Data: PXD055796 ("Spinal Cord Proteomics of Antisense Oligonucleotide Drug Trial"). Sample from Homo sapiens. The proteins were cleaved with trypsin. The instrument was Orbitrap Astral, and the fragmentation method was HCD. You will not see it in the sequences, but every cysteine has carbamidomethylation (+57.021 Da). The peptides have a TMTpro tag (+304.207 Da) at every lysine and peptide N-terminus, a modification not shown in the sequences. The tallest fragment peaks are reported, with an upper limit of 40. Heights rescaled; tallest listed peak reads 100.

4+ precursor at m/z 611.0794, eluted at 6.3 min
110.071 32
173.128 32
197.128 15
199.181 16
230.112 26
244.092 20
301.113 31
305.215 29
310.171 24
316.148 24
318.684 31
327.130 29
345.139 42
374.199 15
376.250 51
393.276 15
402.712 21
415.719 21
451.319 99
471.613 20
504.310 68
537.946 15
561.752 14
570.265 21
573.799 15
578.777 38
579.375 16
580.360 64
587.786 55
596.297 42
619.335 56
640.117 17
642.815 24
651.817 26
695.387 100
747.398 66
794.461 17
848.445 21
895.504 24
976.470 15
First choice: AQDQTQDTQLITVDEK [secure, 99%]
PTMs: only the fixed ones | Theoretical neutral mass: 2440.2942 Da | Precursor error: -2.4 ppm | Bond coverage: 10 of 15 | Protein match: NADH dehydrogenase [ubiquinone] iron-sulfur protein 4, mitochondrial (NDUFS4, O43181) | Precursor neutral mass: 2440.288 Da
Identified fragments:
* 695.387 = y3
* 451.319 = y1
* 504.310 = b2
* 747.398 = b4
* 580.360 = y2
* 619.335 = b3
* 376.250 = b1
* 345.139 = int. DQT
* 327.130 = int. DQT-H2O
* 305.215 = tag ion
* 230.112 = int. QT
* 895.504 = y5
* 316.148 = int. TVD
* 848.445 = b5
* 244.092 = int. QD
* 794.461 = y4